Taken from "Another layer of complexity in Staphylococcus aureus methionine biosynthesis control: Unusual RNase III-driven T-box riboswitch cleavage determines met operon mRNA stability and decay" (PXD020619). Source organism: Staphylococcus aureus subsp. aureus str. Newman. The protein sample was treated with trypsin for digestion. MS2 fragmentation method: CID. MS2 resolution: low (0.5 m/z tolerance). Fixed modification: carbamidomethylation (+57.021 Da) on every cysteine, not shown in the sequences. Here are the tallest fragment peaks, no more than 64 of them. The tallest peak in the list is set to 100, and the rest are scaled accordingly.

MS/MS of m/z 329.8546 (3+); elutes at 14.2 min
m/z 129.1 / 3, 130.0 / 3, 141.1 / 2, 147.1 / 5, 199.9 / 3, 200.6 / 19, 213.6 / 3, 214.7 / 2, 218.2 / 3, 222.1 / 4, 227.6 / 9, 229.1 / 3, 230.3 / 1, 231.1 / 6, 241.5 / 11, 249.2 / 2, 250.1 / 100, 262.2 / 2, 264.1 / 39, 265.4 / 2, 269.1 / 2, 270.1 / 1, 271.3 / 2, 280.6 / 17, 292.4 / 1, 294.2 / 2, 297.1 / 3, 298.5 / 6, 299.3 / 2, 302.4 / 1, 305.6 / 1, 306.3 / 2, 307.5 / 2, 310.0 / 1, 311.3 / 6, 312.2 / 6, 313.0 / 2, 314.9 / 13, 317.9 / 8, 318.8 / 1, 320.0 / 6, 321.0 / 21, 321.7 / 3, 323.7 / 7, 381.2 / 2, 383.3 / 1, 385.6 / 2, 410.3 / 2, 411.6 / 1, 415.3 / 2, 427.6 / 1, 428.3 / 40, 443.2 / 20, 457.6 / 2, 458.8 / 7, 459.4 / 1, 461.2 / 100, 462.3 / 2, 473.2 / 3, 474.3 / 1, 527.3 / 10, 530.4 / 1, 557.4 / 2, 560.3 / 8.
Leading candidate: AKEVVENAK 99%
Elemental formula: C42H74N12O15 | Share of listed intensity explained: 47% | Protein's organism: Staphylococcus aureus
Fragment matches:
  147.1 y1
  218.2 y2
  461.2 y4
  560.3 y5
  280.6 y5^2
  458.8 y8^2
  428.3 b4
  527.3 b5
  264.1 b5^2
  129.1 y1-18
  443.2 y4-18
  462.3 y4 isotope